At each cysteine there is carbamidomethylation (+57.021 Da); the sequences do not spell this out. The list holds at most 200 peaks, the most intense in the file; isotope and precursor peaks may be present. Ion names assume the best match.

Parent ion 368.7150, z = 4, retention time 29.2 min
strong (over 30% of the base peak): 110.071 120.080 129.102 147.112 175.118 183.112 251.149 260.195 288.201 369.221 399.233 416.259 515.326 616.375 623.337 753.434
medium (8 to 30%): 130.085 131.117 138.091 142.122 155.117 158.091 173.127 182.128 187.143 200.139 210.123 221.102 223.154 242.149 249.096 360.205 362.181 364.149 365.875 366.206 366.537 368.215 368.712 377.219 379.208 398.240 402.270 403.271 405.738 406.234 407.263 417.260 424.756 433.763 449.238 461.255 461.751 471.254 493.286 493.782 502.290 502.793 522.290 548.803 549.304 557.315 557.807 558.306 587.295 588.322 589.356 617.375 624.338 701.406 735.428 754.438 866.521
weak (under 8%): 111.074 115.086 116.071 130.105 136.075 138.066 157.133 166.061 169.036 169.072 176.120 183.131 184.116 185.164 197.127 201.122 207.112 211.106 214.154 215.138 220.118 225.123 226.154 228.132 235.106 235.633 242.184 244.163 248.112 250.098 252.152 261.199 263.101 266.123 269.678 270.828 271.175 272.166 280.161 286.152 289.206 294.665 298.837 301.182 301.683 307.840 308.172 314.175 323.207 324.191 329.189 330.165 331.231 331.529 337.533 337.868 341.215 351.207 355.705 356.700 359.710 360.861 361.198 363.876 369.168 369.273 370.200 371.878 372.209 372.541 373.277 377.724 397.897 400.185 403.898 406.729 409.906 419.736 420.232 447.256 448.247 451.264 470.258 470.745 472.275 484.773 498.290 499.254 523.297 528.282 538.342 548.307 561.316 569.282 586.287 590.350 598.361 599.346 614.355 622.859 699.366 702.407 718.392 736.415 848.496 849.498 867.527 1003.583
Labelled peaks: y1 +R 175.118, y2 +L 288.201, y3 +Q 416.259, y4 +V 515.326, y5 +T 616.375, y6 +H 753.434, y6^2+ 377.219, y7 +L 866.521, y7^2+ 433.763, y8 +H 1003.583, y8^2+ 502.290, y10^2+ +LQ 622.859, b2 +QV 228.132, b3 +L 341.215, y1-NH3 158.091, y2-NH3 271.175, y3-NH3 399.233, y5-H2O 598.361, y5-NH3 599.346, y6-H2O 735.428, y7-H2O 848.496, y7-H2O^2+ 424.756, y8-H2O^2+ 493.286, y9-H2O^2+ 557.315, y9-NH3^2+ 557.807, y10-NH3^2+ 614.355, b2-H2O 210.123, b2-NH3 211.106, b3-H2O 323.207, b3-NH3 324.191, b4-H2O 451.264, b5-H2O 588.322, b5-H2O^2+ 294.665, b6-H2O 701.406, b6-H2O^2+ 351.207, b7-H2O^2+ 419.736, b7-NH3^2+ 420.232, b8-H2O^2+ 470.258, b8-NH3^2+ 470.745, a2 200.139, int LQH 379.208, H immonium 110.071, H immonium iso1 111.074, y1 iso1 176.120, y2 iso1 289.206, y6^2+ iso1 377.724, y3 iso1 417.260, y8-H2O^2+ iso1 493.782, y8^2+ iso1 502.793, y9-NH3^2+ iso1 558.306, y5 iso1 617.375, b6-H2O iso1 702.407, y6 iso1 754.438, y7-H2O iso1 849.498, y7 iso1 867.527
Assignment: QVLQHLHTVQLR [near certain]
Formula: C65H110N22O17
Matched intensity: 38%
Cleavages seen: 10 of 11
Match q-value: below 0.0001
Protein match: Tonsoku-like protein (TONSL, Q96HA7)
Residues: 432-443
Measured neutral mass: 1470.831 Da
Order not fixed by the main ion series: Q1-V2

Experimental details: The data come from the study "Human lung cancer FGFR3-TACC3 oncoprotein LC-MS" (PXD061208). The specimen is from Homo sapiens. Conditions of this sample: strain: A549; material: cell lysate immunoprecipitate; extract: anti-FLAG immunoprecipitation. enzyme=trypsin. Spectra from Orbitrap Exploris 480, fragmentation method HCD.